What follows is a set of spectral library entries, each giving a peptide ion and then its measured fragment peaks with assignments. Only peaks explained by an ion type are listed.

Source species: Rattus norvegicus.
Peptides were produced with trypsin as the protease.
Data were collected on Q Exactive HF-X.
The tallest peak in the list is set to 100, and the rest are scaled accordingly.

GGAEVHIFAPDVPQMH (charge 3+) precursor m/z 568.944
226.120	50	PQ internal
251.150	7	HI internal
256.620	19	y4(2+)
287.120	50	y2
315.130	9	b4
350.220	6	VHI internal
357.160	30	PQM internal
366.180	10	EVH internal
383.190	4	APDV internal
398.150	12	y3-NH3
412.190	12	y7(2+)
415.170	10	y3
494.220	6	y4-H2O
512.230	100	y4
523.260	10	a6
551.260	28	b6
611.290	20	y5
646.330	5	b7-H2O
664.340	30	b7
726.320	7	y6
783.410	7	a8
811.410	24	b8
823.370	10	y7
854.450	6	a9
882.450	27	b9
1094.510	11	b11
How sure: 99%

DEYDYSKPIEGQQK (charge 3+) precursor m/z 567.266
217.080	88	a2
245.080	43	b2
257.160	6	y2-H2O
258.140	9	y2-NH3
275.170	6	y2
279.100	30	YD internal
297.120	6	EGQ-H2O internal
315.130	2	EGQ internal
340.190	5	PIE internal
361.190	3	YSK-H2O internal
366.130	6	DYS internal
379.200	4	YSK internal
385.220	3	y3-H2O
390.130	4	b3-H2O
400.220	10	y7(2+)
442.160	5	YDY internal
443.230	2	y4-NH3
460.250	20	y4
464.270	7	y8(2+)
507.780	5	y9(2+)
525.270	7	PIEGQ internal
571.280	3	y5-H2O
572.270	3	y5-NH3
589.300	33	y5
638.310	2	y11-NH3(2+)
646.830	13	y11(2+)
653.330	6	PIEGQQ internal
702.380	8	y6
728.360	9	y12(2+)
781.410	4	y7-H2O
782.400	10	y7-NH3
799.430	100	y7
927.540	7	y8
1014.570	7	y9
1177.620	2	y10
How sure: 99%

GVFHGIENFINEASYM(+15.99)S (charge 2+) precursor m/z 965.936
235.070	33	y2-H2O
253.090	100	y2
304.130	7	ASY-H2O internal
315.130	11	NEA internal
322.140	5	ASY internal
352.150	14	y3-CH4SO
375.200	5	NFI internal
398.140	19	y3-H2O
402.160	4	NEAS internal
413.230	11	a4
416.150	29	y3
439.180	5	y4-CH4SO
441.220	16	b4
498.250	23	b5
501.250	6	b9(2+)
503.180	7	y4
583.340	12	a6
611.330	27	b6
679.330	13	b12(2+)
740.370	22	b7
837.390	4	b8-NH3
854.420	26	b8
973.490	15	a9
984.470	6	b9-NH3
1001.480	55	b9
1086.570	8	a10
1097.550	8	b10-NH3
1114.570	43	b10
1228.610	18	b11
1340.610	4	b12-NH3
1357.660	17	b12
1411.660	5	b13-NH3
1428.690	16	b13
1497.710	15	b14-H2O
1498.710	16	b14-NH3
1515.730	8	b14
1661.790	5	b15-NH3
How sure: 99%

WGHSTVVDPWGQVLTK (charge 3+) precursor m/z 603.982
213.160	6	VL internal
215.140	15	LT internal
225.100	8	HS internal
230.150	6	y2-H2O
248.160	30	y2
284.140	23	PW internal
314.170	7	VVD internal
361.240	23	y3
381.170	24	b3
398.240	7	GQVL internal
441.710	7	b8(2+)
460.310	12	y4
464.770	56	y8(2+)
468.200	10	b4
469.220	16	PWGQ internal
551.240	16	b5-H2O
568.290	17	PWGQV internal
588.370	10	y5
640.320	13	a6
645.390	100	y6
650.300	26	b6-H2O
668.320	41	b6
681.370	7	PWGQVL internal
767.380	21	b7
831.470	60	y7
864.400	13	b8-H2O
882.410	30	b8
928.530	40	y8
1043.560	9	y9
How sure: 99%